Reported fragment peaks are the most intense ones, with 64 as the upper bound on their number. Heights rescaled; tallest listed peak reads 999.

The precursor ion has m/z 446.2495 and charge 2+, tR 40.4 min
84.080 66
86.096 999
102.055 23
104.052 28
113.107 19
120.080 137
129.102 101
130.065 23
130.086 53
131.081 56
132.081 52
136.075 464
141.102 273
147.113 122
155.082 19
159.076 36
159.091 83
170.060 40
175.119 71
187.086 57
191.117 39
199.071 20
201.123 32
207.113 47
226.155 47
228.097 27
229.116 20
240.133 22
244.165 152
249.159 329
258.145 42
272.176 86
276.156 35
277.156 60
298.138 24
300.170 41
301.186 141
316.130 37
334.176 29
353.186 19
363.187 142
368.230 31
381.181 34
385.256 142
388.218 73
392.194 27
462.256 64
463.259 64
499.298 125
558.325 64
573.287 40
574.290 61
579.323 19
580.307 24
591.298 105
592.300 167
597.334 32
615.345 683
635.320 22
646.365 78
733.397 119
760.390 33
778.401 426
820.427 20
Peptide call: IYGLGSGPK (confident)
Formula: C41H66N10O12
Theoretical neutral mass: 890.4862 Da
Error: -1.9 ppm
Matched intensity: 60%
Bond coverage: 7 of 8
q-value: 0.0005
Taxon: Arabidopsis thaliana
Peak assignments:
y1	147.113
y2	244.165
y3	301.186
y4	388.218
y6	558.325
y7	615.345
y8	778.401
b2	277.156
b3	334.176
y1-18	129.102
y1-17	130.086
y2-18	226.155
y7-18	597.334
y8-18	760.390
a2	249.159
GP internal	155.082
LGS-18 internal	240.133
LGS internal	258.145
imm K-17	84.080
imm L/I	86.096
imm Y	136.075

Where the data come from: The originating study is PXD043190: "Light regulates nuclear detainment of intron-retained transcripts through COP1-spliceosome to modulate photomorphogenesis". Source species: Arabidopsis thaliana. Sample details: genotype: DCS3 overexpression (HA tag); treatment: immunoprecipitation bait DCS3 (HA tag). Cleavage enzyme: trypsin. Instrument and fragmentation method: Orbitrap Fusion, HCD.